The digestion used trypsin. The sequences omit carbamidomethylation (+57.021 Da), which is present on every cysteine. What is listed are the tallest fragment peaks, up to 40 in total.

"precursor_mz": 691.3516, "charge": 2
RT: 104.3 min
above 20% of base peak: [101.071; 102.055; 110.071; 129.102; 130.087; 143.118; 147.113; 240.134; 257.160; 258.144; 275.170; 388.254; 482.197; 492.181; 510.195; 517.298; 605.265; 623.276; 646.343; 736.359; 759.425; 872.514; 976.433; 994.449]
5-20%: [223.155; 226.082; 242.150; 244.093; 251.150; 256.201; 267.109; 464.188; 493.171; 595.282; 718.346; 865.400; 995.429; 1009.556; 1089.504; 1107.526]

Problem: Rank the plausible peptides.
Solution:
#1 ENEHIIEELQK [0.99]

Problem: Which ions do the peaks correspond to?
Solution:
147.11  y1
275.17  y2
388.25  y3
517.30  y4
646.34  y5
759.43  y6
872.51  y7
1009.56  y8
244.09  b2
510.20  b4
623.28  b5
736.36  b6
865.40  b7
994.45  b8
1107.53  b9
129.10  y1-H2O
130.09  y1-NH3
257.16  y2-H2O
258.14  y2-NH3
226.08  b2-H2O
492.18  b4-H2O
493.17  b4-NH3
605.27  b5-H2O
718.35  b6-H2O
976.43  b8-H2O
1089.50  b9-H2O
102.06  a1
482.20  a4
595.28  a5
223.16  internal HI-CO
242.15  internal LQ
251.15  internal HI
267.11  internal EH
101.07  immonium Q
110.07  immonium H

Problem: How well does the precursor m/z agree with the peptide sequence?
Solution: Theory gives m/z 691.3515; the error is then +0.1 ppm.

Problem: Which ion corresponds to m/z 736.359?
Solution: The peak at m/z 736.359 is the ion b6, which here means the first 6 residues (ENEHII), charge 1+.